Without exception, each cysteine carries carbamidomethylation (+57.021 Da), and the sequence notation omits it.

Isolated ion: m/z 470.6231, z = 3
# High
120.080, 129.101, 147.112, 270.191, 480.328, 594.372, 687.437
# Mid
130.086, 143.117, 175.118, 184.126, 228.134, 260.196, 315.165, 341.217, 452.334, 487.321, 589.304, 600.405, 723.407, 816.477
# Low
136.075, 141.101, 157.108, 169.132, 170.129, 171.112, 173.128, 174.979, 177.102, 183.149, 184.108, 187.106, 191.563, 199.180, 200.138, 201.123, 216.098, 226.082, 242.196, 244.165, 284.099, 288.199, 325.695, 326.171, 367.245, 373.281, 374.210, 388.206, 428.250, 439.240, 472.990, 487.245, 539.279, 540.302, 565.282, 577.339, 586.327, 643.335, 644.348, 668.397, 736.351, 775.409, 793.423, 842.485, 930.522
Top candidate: RLPLNESLNLLK 0.90
PTMs: none; Chemical formula: C63H112N18O18; Explained intensity: 69%; Backbone bonds with an ion: 10 of 11; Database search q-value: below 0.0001; Organism: Caenorhabditis elegans
What each peak is: 129.101 is y1-H2O, 130.086 is y1-NH3, 147.112 is y1, 173.128 is SL-CO internal, 175.118 is b3-H2O^2, 184.126 is b3^2, 200.138 is LN-CO internal, 201.123 is SL internal, 228.134 is LN internal, 242.196 is a2, 244.165 is y4^2, 260.196 is y2, 270.191 is b2, 315.165 is SLN internal, 341.217 is LNL internal, 367.245 is b3, 373.281 is y3, 428.250 is SLNL internal, 452.334 is a4, 480.328 is b4, 487.321 is y4, 577.339 is b5-NH3, 594.372 is b5, 600.405 is y5, 687.437 is y6, 723.407 is b6, 793.423 is b7-NH3, 816.477 is y7, 930.522 is y8

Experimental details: Sample organism: Caenorhabditis elegans. The sample: material: embryos; treatment: heat stress (26 °C); extract: GFP-Trap immunoprecipitation. Protein cleavage by trypsin. Spectra from Orbitrap Exploris 480, fragmentation method HCD.